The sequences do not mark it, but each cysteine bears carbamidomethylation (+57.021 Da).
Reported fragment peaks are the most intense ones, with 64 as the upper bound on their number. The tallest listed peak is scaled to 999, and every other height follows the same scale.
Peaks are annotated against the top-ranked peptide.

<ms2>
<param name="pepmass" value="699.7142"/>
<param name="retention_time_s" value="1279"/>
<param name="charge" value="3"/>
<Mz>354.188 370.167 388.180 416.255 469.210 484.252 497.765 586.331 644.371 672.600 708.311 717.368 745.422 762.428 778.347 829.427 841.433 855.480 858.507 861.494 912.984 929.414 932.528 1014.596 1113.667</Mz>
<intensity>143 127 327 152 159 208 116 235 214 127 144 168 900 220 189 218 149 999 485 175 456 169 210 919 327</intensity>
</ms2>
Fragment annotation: 370.167 -> b4-18, 388.180 -> b4, 416.255 -> y3, 644.371 -> y5, 745.422 -> y6, 841.433 -> b16(2+), 855.480 -> y15(2+), 858.507 -> y7, 912.984 -> y16(2+), 1014.596 -> y9, 1113.667 -> y10
Peptide: GSKDPQQDKVGVITIDQLR 90%
Elemental formula: C89H153N27O31
Theoretical neutral mass: 2096.1226 Da
Precursor mass error: -0.9 ppm
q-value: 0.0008
Measured neutral mass: 2096.121 Da
Order taken from the database: G1-K3, P5-K9, G11-V12, I15-D16, Q17-R19

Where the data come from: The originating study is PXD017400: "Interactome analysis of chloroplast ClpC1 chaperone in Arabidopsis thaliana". Source organism: Arabidopsis thaliana. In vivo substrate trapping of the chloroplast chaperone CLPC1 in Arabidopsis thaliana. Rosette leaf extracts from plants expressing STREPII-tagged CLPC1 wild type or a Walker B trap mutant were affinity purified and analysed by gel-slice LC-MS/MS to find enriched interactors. Proteolysis: trypsin. Acquired on Q Exactive.